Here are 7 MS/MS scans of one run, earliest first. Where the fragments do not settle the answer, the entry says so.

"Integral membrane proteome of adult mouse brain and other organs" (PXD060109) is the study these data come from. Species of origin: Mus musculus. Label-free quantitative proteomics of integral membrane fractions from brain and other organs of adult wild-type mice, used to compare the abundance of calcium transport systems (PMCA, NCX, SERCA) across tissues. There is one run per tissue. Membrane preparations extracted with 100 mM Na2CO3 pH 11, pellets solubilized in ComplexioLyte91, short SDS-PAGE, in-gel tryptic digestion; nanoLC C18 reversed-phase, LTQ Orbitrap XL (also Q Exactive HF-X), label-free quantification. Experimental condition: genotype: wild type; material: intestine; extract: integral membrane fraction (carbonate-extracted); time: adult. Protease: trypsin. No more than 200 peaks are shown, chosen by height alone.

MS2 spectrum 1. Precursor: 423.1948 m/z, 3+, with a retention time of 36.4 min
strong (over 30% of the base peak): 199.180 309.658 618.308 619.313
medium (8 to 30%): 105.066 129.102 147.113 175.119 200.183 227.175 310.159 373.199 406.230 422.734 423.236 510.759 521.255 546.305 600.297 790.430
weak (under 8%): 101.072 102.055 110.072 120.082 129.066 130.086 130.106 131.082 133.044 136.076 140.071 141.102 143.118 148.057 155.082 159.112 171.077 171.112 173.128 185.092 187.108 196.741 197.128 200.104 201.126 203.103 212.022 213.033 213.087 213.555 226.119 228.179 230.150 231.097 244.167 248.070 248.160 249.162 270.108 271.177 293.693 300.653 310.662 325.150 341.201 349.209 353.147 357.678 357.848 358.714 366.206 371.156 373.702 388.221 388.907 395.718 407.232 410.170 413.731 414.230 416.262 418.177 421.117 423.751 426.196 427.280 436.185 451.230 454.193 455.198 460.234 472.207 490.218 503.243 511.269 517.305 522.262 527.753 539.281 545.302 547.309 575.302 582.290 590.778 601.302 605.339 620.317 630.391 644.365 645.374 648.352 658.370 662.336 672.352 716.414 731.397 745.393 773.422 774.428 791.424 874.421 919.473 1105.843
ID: SC[Carbamidomethyl]TEC[Carbamidomethyl]IRVDK (prob. 90%)
Precursor mass error: -5.6 ppm | Observed mass: 1266.563 Da
Annotation: 147.11 [y_1 +K], 517.31 [y_4 +RVD], 630.39 [y_5 +I], 790.43 [y_6 +C[Carbamidomethyl]], 395.72 [y_6++], 919.47 [y_7 +E], 460.23 [y_7++], 510.76 [y_8++ +T], 590.78 [y_9++ +C[Carbamidomethyl]], 248.07 [b_2 +SC[Carbamidomethyl]], 454.19 [b_7++], 129.10 [y_1-H2O], 130.09 [y_1-NH3], 451.23 [y_7-H2O++], 102.06 [E immonium], 133.04 [C(cam) immonium], 130.11 [y_1-H2O iso1]
Looks chimeric with: ILPDGTTK (2+, m/z 422.74): 227.18 [b_2], 248.16 [y_2], 349.21 [y_3], 406.23 [y_4], 521.26 [y_5], 618.31 [y_6], 731.40 [y_7]

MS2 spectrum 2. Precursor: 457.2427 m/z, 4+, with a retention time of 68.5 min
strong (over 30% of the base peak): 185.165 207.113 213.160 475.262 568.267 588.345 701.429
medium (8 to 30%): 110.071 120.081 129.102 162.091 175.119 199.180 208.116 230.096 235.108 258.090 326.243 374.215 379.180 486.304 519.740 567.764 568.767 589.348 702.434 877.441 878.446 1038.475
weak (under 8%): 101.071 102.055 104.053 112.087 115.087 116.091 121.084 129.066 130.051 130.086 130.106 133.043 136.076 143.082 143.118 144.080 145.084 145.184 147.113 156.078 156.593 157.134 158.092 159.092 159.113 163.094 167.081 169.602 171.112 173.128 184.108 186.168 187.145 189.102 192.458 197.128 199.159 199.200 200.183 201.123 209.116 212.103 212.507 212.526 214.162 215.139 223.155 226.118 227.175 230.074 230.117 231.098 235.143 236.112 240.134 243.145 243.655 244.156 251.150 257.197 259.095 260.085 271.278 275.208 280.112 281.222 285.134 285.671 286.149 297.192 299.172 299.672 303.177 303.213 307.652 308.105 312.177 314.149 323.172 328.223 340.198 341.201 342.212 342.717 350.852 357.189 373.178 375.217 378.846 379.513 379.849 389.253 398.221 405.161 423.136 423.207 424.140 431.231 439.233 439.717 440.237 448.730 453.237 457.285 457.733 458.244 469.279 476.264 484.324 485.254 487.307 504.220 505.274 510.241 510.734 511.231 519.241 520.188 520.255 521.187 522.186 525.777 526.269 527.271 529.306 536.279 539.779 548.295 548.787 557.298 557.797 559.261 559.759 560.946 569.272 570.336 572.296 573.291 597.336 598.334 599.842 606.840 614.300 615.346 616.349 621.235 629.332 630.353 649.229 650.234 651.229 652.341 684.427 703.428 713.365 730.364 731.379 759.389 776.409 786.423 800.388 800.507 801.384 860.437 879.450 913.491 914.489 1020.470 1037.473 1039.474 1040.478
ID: KQMQLFHLSVSSQHR (prob. 90%)
Precursor mass error: -0.0 ppm | Observed mass: 1824.942 Da
Annotation: 175.12 [y_1 +R], 312.18 [y_2 +H], 156.59 [y_2++], 440.24 [y_3 +Q], 527.27 [y_4 +S], 614.30 [y_5 +S], 307.65 [y_5++], 713.37 [y_6 +V], 357.19 [y_6++], 913.49 [y_8 +LS], 525.78 [y_9++ +H], 350.85 [y_9+++], 776.41 [b_6], 557.30 [b_9++ +HLS], 606.84 [b_10++ +V], 158.09 [y_1-NH3], 423.21 [y_3-NH3], 510.24 [y_4-NH3], 240.13 [b_2-NH3], 120.08 [b_2-H2O++], 759.39 [b_6-NH3], 448.73 [b_7-NH3++], 505.27 [b_8-NH3++], 548.30 [b_9-H2O++], 548.79 [b_9-NH3++], 101.07 [Q immonium], 104.05 [M immonium], 110.07 [H immonium], 112.09 [R-NH3 immonium], 557.80 [b_9++ iso1], 914.49 [y_8 iso1]
Looks chimeric with: SFPC[Carbamidomethyl]FDEPNKK (3+, m/z 456.88): 147.11 [y_1], 235.11 [b_2], 275.21 [y_2], 389.25 [y_3], 486.30 [y_4], 615.35 [y_5], 877.44 [y_7], 1037.47 [y_8]

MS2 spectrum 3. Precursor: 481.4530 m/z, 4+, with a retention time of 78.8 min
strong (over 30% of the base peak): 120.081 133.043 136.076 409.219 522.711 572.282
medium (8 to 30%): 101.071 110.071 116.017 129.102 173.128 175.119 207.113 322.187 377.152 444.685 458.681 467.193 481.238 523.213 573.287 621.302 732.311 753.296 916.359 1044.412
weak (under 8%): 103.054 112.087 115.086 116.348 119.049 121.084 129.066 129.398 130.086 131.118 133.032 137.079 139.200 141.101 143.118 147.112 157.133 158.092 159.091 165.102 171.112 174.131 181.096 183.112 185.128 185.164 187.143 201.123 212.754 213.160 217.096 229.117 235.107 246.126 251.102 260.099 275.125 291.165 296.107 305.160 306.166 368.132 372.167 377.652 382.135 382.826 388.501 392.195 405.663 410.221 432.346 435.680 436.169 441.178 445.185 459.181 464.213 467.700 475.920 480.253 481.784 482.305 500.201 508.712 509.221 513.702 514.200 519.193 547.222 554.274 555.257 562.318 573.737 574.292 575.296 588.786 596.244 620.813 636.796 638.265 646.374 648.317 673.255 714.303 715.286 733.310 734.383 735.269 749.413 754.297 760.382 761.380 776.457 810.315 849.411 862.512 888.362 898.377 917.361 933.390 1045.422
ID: YAHHEDYQFC[Carbamidomethyl]YSFR (prob. 99%)
Precursor mass error: -0.7 ppm | Observed mass: 1921.783 Da
Annotation: 175.12 [y_1 +R], 322.19 [y_2 +F], 409.22 [y_3 +S], 572.28 [y_4 +Y], 732.31 [y_5 +C[Carbamidomethyl]], 235.11 [b_2 +YA], 372.17 [b_3 +H], 509.22 [b_4 +H], 638.27 [b_5 +E], 753.30 [b_6 +D], 377.15 [b_6++], 916.36 [b_7 +Y], 458.68 [b_7++], 1044.41 [b_8 +Q], 522.71 [b_8++], 596.24 [b_9++ +F], 158.09 [y_1-NH3], 305.16 [y_2-NH3], 392.20 [y_3-NH3], 554.27 [y_4-H2O], 555.26 [y_4-NH3], 714.30 [y_5-H2O], 715.29 [y_5-NH3], 217.10 [b_2-H2O], 513.70 [b_8-H2O++], 514.20 [b_8-NH3++], 207.11 [a_2], 888.36 [a_7], 251.10 [int(YS)], 275.13 [int(HH)], 382.14 [int(HED)], 519.19 [int(HHED)], 101.07 [Q immonium], 110.07 [H immonium], 112.09 [R-NH3 immonium], 120.08 [F immonium], 133.04 [C(cam) immonium], 136.08 [Y immonium], 121.08 [F immonium iso1], 137.08 [Y immonium iso1], 306.17 [y_2-NH3 iso1], 377.65 [b_6++ iso1], 410.22 [y_3 iso1], 459.18 [b_7++ iso1], 523.21 [b_8++ iso1], 573.29 [y_4 iso1], 574.29 [y_4 iso2], 733.31 [y_5 iso1], 754.30 [b_6 iso1], 917.36 [b_7 iso1], 1045.42 [b_8 iso1]

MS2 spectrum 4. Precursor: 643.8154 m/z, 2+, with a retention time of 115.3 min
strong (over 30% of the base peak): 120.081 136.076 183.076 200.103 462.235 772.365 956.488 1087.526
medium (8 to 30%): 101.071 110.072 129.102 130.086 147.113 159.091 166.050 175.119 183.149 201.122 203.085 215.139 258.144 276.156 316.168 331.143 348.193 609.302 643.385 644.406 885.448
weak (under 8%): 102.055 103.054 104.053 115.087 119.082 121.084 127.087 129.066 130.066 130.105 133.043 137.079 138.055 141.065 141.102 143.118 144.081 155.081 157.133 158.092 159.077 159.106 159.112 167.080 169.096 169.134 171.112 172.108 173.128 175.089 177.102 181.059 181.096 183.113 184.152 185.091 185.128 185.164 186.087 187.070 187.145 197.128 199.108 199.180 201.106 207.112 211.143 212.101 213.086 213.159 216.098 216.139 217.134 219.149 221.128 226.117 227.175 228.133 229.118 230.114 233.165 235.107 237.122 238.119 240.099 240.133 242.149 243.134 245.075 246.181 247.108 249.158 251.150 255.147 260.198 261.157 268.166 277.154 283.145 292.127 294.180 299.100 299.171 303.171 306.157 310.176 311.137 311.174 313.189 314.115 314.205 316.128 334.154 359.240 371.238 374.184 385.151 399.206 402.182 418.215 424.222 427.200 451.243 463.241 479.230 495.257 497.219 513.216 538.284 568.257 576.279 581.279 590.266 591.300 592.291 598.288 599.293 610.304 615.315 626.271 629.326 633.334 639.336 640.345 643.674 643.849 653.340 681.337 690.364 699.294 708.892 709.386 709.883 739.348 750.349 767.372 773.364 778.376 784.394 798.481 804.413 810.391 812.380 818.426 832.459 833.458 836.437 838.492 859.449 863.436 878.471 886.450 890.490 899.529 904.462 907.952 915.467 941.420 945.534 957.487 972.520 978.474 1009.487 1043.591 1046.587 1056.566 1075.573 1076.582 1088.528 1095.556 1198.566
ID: AQMAIYFWEK (prob. 99%)
Precursor mass error: -0.2 ppm | Observed mass: 1285.616 Da
Annotation: 147.11 [y_1 +K], 276.16 [y_2 +E], 462.24 [y_3 +W], 609.30 [y_4 +F], 772.37 [y_5 +Y], 885.45 [y_6 +I], 956.49 [y_7 +A], 1087.53 [y_8 +M], 200.10 [b_2 +AQ], 331.14 [b_3 +M], 402.18 [b_4 +A], 129.10 [y_1-H2O], 130.09 [y_1-NH3], 258.14 [y_2-H2O], 1198.57 [y_9-NH3], 599.29 [y_9-H2O++], 183.08 [b_2-NH3], 314.12 [b_3-NH3], 385.15 [b_4-NH3], 172.11 [a_2], 374.18 [a_4], 157.13 [int(AI-CO)], 175.09 [int(MA-CO)], 185.13 [int(AI)], 203.09 [int(MA)], 249.16 [int(IY-CO)], 277.15 [int(IY)], 283.15 [int(YF-CO)], 311.14 [int(YF)], 316.13 [int(WE)], 316.17 [int(MAI)], 334.15 [int(FW)], 348.19 [int(AIY)], 424.22 [int(IYF)], 479.23 [int(MAIY)], 495.26 [int(AIYF)], 497.22 [int(YFW)], 610.30 [int(IYFW)], 101.07 [Q immonium], 102.06 [E immonium], 104.05 [M immonium], 120.08 [F immonium], 136.08 [Y immonium], 159.09 [W immonium], 121.08 [F immonium iso1], 130.11 [y_1-H2O iso1], 137.08 [Y immonium iso1], 201.11 [b_2 iso1], 463.24 [y_3 iso1], 773.36 [y_5 iso1], 886.45 [y_6 iso1], 957.49 [y_7 iso1], 1088.53 [y_8 iso1]

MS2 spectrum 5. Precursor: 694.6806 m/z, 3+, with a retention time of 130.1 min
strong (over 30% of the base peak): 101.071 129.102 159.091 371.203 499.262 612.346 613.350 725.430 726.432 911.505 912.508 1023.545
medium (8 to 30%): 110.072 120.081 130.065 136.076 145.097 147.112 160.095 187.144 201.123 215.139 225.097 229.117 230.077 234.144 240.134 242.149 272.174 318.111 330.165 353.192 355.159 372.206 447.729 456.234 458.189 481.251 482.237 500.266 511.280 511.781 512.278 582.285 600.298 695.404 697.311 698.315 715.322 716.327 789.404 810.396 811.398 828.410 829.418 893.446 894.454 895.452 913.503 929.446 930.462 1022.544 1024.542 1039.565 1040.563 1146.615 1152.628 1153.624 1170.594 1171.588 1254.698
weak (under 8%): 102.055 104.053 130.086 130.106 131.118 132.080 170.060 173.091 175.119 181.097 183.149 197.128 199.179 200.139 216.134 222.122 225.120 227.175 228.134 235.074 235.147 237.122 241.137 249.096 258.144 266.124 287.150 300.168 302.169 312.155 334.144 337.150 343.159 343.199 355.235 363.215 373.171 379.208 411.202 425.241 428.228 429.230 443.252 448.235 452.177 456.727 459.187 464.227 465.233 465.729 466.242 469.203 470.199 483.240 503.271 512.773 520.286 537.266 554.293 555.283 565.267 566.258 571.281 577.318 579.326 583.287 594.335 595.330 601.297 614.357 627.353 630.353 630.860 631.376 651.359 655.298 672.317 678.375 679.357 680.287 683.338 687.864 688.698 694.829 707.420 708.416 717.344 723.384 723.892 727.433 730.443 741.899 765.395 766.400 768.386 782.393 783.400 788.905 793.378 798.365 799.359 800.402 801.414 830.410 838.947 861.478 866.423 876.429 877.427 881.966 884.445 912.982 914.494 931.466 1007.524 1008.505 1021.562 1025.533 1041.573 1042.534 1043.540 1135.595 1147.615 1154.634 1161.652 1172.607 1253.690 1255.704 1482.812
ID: TAM[Oxidation]SVMADLGDLMVKENLK (prob. 80%) / TAMSVM[Oxidation]ADLGDLMVKENLK (prob. 10%)
Positional isomers that this scan does not fully resolve.
Observed mass: 2081.020 Da
Annotation (top candidate): 147.11 [y_1 +K], 631.38 [y_5], 730.44 [y_6 +V], 861.48 [y_7 +M], 1146.62 [y_10 +GDL], 630.35 [y_11++ +L], 687.86 [y_12++ +D], 723.38 [y_13++ +A], 788.91 [y_14++ +M], 173.09 [b_2 +TA], 129.10 [y_1-H2O], 130.09 [y_1-NH3], 679.36 [y_12-NH3++], 343.16 [b_4-CH4SO], 145.10 [a_2], 102.06 [E immonium], 104.05 [M immonium], 130.11 [y_1-H2O iso1], 630.86 [y_11++ iso1], 723.89 [y_13++ iso1], 789.40 [y_14++ iso1], 1147.62 [y_10 iso1]
Looks chimeric with: EKDNIDITLQWLIQHSK (3+, m/z 694.37): 234.14 [y_2], 258.14 [b_2], 371.20 [y_3], 373.17 [b_3], 499.26 [y_4], 600.30 [b_5], 612.35 [y_5], 715.32 [b_6], 725.43 [y_6], 828.41 [b_7], 911.51 [y_7], 1039.57 [y_8], 1042.53 [b_9], 1170.59 [b_10], 1253.69 [y_10]

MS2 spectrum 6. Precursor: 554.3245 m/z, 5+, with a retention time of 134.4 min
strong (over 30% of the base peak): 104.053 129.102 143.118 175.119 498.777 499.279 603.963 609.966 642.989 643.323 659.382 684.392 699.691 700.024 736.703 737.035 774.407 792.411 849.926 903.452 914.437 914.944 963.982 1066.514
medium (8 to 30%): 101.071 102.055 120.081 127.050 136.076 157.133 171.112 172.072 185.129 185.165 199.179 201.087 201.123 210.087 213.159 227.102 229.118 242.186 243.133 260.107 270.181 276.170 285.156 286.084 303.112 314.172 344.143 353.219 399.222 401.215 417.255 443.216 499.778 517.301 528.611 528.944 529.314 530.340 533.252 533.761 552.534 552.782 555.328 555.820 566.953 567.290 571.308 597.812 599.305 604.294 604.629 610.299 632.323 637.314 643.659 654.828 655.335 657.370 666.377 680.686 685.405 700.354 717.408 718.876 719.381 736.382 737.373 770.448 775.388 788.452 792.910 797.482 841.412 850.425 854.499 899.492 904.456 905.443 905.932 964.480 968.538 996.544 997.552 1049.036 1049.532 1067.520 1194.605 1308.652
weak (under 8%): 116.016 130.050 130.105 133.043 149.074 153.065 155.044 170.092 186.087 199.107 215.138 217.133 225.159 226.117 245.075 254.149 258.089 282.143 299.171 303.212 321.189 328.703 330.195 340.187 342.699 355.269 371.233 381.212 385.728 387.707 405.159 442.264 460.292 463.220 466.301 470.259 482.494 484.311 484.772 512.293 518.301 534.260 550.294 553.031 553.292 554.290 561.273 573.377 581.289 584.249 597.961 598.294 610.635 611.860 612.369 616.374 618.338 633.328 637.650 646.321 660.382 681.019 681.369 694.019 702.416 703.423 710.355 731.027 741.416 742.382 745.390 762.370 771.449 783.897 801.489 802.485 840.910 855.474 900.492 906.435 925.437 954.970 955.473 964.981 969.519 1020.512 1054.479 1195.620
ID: AIKFLEVIKPFC[Carbamidomethyl]VILPEIQKPER (prob. 90%)
Precursor mass error: -0.3 ppm | Observed mass: 2766.586 Da
Annotation: 175.12 [y_1 +R], 401.22 [y_3 +PE], 529.31 [y_4 +K], 657.37 [y_5 +Q], 770.45 [y_6 +I], 385.73 [y_6++], 899.49 [y_7 +E], 996.54 [y_8 +P], 498.78 [y_8++], 611.86 [y_10++ +IL], 741.42 [y_12++ +C[Carbamidomethyl]V], 185.13 [b_2 +AI], 460.29 [b_4 +KF], 573.38 [b_5 +L], 702.42 [b_6 +E], 801.49 [b_7 +V], 157.13 [a_2], 101.07 [Q immonium], 102.06 [E immonium], 120.08 [F immonium], 133.04 [C(cam) immonium], 499.28 [y_8++ iso1], 499.78 [y_8++ iso2], 703.42 [b_6 iso1], 771.45 [y_6 iso1], 900.49 [y_7 iso1], 997.55 [y_8 iso1]

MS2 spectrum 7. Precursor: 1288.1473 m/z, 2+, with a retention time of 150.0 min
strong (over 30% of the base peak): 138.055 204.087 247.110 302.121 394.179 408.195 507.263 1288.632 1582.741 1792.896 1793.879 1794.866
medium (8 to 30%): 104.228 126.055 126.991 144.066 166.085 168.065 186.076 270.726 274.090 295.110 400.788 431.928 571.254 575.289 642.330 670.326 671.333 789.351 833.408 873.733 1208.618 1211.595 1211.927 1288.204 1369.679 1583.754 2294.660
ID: VM[Oxidation]FLYIPLPMFWALFDQQGSR (prob. 90%)
Precursor mass error: -0.1 ppm | Observed mass: 2574.280 Da
Annotation: 575.29 [y_5], 1582.74 [y_13], 1792.90 [y_15 +PL], 247.11 [b_2 +VM[Oxidation]], 394.18 [b_3 +F], 507.26 [b_4 +L], 670.33 [b_5 +Y], 642.33 [a_5], 408.20 [int(M[Oxidation]FL)], 671.33 [b_5 iso1], 1583.75 [y_13 iso1]